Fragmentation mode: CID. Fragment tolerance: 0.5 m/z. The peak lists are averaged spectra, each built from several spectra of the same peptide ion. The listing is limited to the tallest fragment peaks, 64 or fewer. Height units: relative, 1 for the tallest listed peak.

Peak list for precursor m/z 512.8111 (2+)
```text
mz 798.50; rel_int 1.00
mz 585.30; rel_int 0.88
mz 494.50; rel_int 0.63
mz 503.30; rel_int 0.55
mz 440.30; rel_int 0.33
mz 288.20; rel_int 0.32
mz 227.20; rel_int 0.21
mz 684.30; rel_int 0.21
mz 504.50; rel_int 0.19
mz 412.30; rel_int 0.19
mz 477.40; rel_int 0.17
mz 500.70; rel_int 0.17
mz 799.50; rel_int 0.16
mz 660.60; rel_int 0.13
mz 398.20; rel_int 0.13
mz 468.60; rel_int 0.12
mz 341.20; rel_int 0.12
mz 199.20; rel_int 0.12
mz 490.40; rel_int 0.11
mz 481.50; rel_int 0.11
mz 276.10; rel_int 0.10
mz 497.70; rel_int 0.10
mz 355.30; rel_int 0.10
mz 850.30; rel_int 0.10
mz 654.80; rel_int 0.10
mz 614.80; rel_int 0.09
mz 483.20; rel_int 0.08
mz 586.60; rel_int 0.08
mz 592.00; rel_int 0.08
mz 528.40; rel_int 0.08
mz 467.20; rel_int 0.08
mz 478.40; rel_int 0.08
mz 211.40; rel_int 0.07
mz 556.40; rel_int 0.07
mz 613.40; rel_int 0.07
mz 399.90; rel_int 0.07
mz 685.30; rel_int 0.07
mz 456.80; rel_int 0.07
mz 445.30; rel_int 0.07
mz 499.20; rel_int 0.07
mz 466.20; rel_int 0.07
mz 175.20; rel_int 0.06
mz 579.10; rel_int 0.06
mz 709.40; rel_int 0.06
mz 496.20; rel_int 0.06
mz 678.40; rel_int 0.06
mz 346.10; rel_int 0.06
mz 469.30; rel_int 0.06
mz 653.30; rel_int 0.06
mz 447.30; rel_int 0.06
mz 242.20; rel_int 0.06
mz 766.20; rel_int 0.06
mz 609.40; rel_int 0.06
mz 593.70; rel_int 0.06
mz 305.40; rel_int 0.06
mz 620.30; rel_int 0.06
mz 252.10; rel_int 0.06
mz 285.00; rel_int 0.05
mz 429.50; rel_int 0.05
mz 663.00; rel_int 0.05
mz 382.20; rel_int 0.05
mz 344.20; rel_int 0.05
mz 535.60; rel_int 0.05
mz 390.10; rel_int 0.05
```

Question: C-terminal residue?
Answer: Arginine, R.

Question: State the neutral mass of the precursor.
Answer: 1023.608 Da, obtained as 2 × (m/z − 1.00728).

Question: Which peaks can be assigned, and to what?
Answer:
- y_7, 798.50
- y_5, 585.30
- b_4, 440.30
- y_2, 288.20
- b_2, 227.20
- y_6, 684.30
- a_4, 412.30
- y_7 M+1, 799.50
- b_3, 341.20
- a_2, 199.20
- y_6 M+1, 685.30
- y_1, 175.20
- a_7, 709.40
- y_4-H2O, 496.20

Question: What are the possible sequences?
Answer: IINVAPELR
Posterior probability: 98%

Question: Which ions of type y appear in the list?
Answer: y1, y2, y5, y6 and y7.

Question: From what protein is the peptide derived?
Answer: Protein MON2 homolog (mon2, Q09853), residues 815 to 823.

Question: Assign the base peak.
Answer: That's y_7 at m/z 798.50, in other words the last 7 residues (NVAPELR), charge 1+.